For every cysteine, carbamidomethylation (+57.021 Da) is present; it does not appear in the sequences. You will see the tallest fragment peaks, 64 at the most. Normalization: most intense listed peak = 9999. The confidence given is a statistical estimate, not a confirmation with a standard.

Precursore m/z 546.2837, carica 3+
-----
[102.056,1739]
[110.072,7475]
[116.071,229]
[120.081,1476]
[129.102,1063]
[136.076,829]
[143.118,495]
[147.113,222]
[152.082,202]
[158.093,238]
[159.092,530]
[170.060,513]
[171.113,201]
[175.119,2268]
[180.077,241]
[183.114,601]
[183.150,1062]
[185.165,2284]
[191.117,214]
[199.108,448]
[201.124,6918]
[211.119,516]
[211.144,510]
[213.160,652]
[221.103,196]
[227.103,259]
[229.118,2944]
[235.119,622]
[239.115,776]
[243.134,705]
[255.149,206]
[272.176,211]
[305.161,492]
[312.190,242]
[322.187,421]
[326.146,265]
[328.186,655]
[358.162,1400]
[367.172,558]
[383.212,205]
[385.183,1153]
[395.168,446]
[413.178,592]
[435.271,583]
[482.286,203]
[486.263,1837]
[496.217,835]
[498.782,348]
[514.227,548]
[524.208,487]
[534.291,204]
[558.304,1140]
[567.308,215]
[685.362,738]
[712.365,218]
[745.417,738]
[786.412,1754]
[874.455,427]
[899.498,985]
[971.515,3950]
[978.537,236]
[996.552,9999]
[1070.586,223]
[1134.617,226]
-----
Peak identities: immonium E 102.056, immonium H 110.072, immonium F 120.081, immonium Y 136.076, y(1)-NH3+ 158.093, y(1)+ 175.119, internal PL-CO 183.150, a(2)+ 201.124, internal TH-CO 211.119, internal PL 211.144, internal TH-H2O 221.103, b(2)+ 229.118, internal HP 235.119, internal TH 239.115, y(2)-NH3+ 305.161, internal PLT 312.190, y(2)+ 322.187, internal STH 326.146, internal SSTH 413.178, y(3)+ 435.271, y(8)++ 498.782, y(9)-H2O++ 558.304, y(9)++ 567.308, y(5)+ 685.362, y(6)+ 786.412, y(7)+ 899.498, y(8)-H2O+ 978.537, y(8)+ 996.552
Rank 1: VESSTHPLTSYLFR (0.99)
Modifications: none
Molecular formula: C74H113N19O23
Monoisotopic mass: 1635.8257 Da
Mass error: +2.2 ppm
Bond coverage: 9 of 13
From protein: Orotidine 5'-phosphate decarboxylase (pyr-4, P05035)
Position in protein: 21-34
Species: Neurospora crassa
Observed mass: 1635.829 Da

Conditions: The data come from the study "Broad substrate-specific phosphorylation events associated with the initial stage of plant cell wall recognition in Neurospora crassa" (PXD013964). This sample is of Neurospora crassa origin. The peptides come from proteins digested with trypsin. Data were collected on Q Exactive.